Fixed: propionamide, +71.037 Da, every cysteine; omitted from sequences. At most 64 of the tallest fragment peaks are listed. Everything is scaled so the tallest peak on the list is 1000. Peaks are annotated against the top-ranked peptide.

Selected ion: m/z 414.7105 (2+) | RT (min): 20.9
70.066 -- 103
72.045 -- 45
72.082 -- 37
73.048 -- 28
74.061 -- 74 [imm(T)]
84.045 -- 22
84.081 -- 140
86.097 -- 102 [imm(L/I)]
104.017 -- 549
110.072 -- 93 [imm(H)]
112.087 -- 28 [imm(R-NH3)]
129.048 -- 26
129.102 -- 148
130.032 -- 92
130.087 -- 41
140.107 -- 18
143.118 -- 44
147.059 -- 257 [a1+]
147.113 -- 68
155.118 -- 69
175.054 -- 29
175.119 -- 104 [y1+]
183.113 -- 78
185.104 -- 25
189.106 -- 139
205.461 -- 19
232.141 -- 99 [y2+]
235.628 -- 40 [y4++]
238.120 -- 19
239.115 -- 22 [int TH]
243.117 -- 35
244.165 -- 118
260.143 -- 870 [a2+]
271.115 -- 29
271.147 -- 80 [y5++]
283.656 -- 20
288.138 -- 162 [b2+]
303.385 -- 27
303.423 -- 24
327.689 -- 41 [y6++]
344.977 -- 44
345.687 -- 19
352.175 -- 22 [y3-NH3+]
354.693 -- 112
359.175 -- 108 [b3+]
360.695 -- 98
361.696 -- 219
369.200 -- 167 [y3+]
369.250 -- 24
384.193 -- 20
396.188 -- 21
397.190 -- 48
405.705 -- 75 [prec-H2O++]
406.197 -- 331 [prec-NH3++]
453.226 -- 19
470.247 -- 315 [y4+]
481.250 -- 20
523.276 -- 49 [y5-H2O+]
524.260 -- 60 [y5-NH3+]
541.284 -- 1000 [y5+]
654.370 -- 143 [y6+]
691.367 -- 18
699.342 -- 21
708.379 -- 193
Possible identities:
* CLATHGR	0.99
Modifications: only the fixed ones
Molecular formula: C33H57N13O10S
Calculated monoisotopic mass: 827.4072 Da
Mass error: -0.9 ppm
Intensity explained: 60%
Protein: Fatty acid synthase (FASN, P49327)
Position in protein: 1759-1765
Measured neutral mass: 827.406 Da
Order not shown by the fragments: none

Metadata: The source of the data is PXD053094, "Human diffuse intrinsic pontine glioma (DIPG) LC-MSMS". The specimen is from Homo sapiens. Conditions of this sample: material: anti-Flag immunoprecipitate from whole-cell lysate; extract: Flag affinity pull-down, SDS-PAGE gel bands. The peptides come from proteins digested with trypsin. The mass spectrometer used was Q Exactive HF, with HCD as the fragmentation method.